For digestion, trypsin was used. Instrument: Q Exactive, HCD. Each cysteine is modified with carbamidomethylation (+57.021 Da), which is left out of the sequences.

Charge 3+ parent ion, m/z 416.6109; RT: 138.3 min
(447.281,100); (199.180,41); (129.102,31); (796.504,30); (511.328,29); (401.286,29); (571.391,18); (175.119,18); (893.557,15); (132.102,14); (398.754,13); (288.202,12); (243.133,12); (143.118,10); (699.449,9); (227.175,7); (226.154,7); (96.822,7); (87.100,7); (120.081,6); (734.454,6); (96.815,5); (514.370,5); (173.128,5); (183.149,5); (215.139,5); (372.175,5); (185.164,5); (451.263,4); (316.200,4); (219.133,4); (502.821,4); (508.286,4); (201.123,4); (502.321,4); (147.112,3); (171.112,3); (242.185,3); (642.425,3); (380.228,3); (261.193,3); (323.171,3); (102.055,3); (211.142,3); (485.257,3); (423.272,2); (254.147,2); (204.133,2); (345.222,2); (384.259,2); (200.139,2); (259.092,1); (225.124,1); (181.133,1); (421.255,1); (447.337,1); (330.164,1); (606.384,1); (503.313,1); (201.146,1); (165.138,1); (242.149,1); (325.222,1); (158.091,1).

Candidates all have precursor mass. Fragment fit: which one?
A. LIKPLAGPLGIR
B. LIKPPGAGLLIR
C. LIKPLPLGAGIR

Best fit: B
Count of matched b and y ions: 9 for A, 15 for B and 9 for C.

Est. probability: 99%
Fragment matches:
143.12 int(GL-28)
158.09 y1-17
171.11 int(GL)
175.12 y1
199.18 a2
201.15 y3(2+)
226.15 int(KP)
227.18 b2
242.15 int(AGL)
242.19 int(IK)
288.20 y2
323.17 int(PPGA)
380.23 int(KPPG)
384.26 y3-17
398.75 y8(2+)
401.29 y3
447.28 y9(2+)
502.82 y10-17(2+)
511.33 y10(2+)
514.37 y4
571.39 y5
642.43 y6
699.45 y7
734.45 b8
796.50 y8
893.56 y9